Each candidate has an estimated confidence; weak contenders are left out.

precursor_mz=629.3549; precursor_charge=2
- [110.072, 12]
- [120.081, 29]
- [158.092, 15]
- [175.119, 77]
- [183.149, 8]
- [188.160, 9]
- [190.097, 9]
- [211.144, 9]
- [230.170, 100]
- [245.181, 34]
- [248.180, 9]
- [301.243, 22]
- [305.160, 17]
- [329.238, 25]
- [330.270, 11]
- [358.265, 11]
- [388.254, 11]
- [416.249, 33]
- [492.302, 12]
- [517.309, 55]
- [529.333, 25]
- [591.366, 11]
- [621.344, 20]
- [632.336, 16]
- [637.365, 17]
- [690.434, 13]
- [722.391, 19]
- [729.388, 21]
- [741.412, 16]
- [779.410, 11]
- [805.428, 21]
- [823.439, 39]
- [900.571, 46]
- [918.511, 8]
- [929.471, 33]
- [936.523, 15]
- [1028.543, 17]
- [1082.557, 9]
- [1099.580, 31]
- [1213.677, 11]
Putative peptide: (tmt)-VYETTLFR [99%]
PTMs: a TMT 6/10/11-plex tag on the N-terminus
Chemical formula: C56[13C]4H93N12[15N]O16
Calculated mass: 1256.6968 Da
Precursor mass error: -1.2 ppm
Matched intensity: 52%
Backbone bonds with an ion: 7 of 7
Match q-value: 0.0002
Precursor neutral mass: 1256.695 Da
Ion assignments:
- [110.072, 12] [?]
- [120.081, 29] [F immonium]
- [158.092, 15] [y1-NH3]
- [175.119, 77] [y1]
- [183.149, 8] [?]
- [188.160, 9] [?]
- [190.097, 9] [?]
- [211.144, 9] [?]
- [230.170, 100] [whole tag]
- [245.181, 34] [?]
- [248.180, 9] [?]
- [301.243, 22] [a1]
- [305.160, 17] [y2-NH3]
- [329.238, 25] [b1]
- [330.270, 11] [?]
- [358.265, 11] [?]
- [388.254, 11] [?]
- [416.249, 33] [?]
- [492.302, 12] [b2]
- [517.309, 55] [?]
- [529.333, 25] [?]
- [591.366, 11] [?]
- [621.344, 20] [b3]
- [632.336, 16] [?]
- [637.365, 17] [y5]
- [690.434, 13] [?]
- [722.391, 19] [b4]
- [729.388, 21] [?]
- [741.412, 16] [?]
- [779.410, 11] [?]
- [805.428, 21] [b5-H2O]
- [823.439, 39] [b5]
- [900.571, 46] [?]
- [918.511, 8] [b6-H2O]
- [929.471, 33] [y7]
- [936.523, 15] [b6]
- [1028.543, 17] [?]
- [1082.557, 9] [?]
- [1099.580, 31] [?]
- [1213.677, 11] [?]

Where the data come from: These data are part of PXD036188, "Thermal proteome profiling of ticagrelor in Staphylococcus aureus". Origin (species): Staphylococcus aureus. Conditions of this sample: tmt mix: ticagrelor doses and temperatures (2D thermal proteome profiling). The peptides result from digestion with trypsin. Acquired on Q Exactive.